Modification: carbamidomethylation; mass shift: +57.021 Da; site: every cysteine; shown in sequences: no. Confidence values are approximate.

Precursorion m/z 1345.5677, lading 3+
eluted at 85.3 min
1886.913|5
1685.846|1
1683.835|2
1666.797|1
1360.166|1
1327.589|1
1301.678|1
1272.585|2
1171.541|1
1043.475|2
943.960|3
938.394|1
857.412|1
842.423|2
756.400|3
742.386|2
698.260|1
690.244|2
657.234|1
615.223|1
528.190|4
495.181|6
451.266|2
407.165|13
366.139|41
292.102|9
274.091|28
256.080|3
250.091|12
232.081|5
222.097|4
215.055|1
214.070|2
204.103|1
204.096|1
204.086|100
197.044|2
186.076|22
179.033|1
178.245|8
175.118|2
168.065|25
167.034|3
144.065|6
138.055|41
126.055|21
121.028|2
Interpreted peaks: [(204.086, "HexNAc"), (366.139, "HexHexNAc"), (138.055, "HexNAc fragment"), (274.091, "NeuAc-H2O"), (168.065, "HexNAc-2H2O"), (186.076, "HexNAc-H2O"), (292.102, "NeuAc"), (144.065, "HexNAc fragment"), (1886.913, "Y1"), (528.190, "Hex2HexNAc"), (943.960, "Y1^2+"), (1043.475, "y8"), (1683.835, "Y0"), (1272.585, "y10"), (842.423, "Y0^2+"), (175.118, "y1"), (451.266, "y3"), (742.386, "y5"), (657.234, "HexHexNAcNeuAc"), (1171.541, "y9"), (857.412, "y6")]
Assignment: LANLTQGEDQYYLR, glycosylated (about 2351 Da of glycan, composition uncertain) (0.90)

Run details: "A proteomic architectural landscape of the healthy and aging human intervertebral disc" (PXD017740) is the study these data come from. The biological material was derived from Homo sapiens. Proteolytic enzyme: trypsin. Peptides were fragmented with HCD and the spectra were recorded on Orbitrap Fusion Lumos.